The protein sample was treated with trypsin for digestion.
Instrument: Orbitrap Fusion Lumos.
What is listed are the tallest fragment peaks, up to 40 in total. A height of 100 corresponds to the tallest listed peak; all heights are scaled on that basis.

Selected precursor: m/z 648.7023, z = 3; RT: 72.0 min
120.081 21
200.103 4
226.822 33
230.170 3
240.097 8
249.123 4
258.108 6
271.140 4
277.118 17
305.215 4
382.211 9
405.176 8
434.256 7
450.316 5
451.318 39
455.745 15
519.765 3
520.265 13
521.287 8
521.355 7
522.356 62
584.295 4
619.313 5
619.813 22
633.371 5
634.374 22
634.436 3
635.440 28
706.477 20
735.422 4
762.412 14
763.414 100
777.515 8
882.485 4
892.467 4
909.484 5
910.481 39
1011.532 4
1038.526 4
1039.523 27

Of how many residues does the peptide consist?
Length: 12 residues.

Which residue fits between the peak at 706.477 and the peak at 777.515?
The spacing of 71.038 matches alanine (A), whose residue mass is 71.037.

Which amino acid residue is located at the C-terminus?
Residue: lysine (K).

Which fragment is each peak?
- 451.318: y1 +K(+304.21)
- 522.356: y2 +A
- 635.440: y3 +L
- 706.477: y4 +A
- 777.515: y5 +A
- 434.256: b1 +(+304.21)-E
- 521.287: b2 +S
- 634.374: b3 +L
- 763.414: b4 +E
- 910.481: b5 +F
- 1039.523: b6 +E
- 892.467: b5-H2O
- 735.422: a4
- 882.485: a5
- 1011.532: a6
- 200.103: internal-QA
- 240.097: internal-EQ-H2O
- 249.123: internal-EF-CO
- 258.108: internal-EQ
- 271.140: internal-QAA
- 277.118: internal-EF
- 405.176: internal-FEQ
- 120.081: immonium F
- 305.215: intact tag

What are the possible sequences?
1. (+304.21)-ESLEFEQAALAK(+304.21) (0.99)

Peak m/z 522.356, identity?
m/z 522.356 = y2; the last 2 residues (AK), charge 1+.

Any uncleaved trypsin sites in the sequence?
There are none.

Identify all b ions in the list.
b1, b2, b3, b4, b5 and b6.

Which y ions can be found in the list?
y1, y2, y3, y4 and y5.